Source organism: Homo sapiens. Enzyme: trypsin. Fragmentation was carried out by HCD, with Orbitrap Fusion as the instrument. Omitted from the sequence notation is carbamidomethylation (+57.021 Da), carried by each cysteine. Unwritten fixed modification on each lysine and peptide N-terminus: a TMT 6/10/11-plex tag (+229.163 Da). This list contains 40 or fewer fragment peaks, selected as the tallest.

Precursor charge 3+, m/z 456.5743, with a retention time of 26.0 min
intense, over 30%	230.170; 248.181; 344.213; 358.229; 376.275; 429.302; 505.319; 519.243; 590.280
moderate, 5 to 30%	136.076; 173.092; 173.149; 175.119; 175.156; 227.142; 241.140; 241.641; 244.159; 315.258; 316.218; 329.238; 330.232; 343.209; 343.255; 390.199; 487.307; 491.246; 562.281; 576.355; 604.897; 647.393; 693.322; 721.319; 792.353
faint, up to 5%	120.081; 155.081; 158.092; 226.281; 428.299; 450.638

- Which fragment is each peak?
  y1 (376.28), y2 (505.32), y3 (576.36), y4 (647.39), b1 (390.20), b2 (519.24), b3 (590.28), b4 (721.32), b5 (792.35), y2-H2O (487.31), y2-H2O(2+) (244.16), a2 (491.25), a3 (562.28), a4 (693.32), intact tag (230.17)

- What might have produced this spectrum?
  CEAMAAEK 99%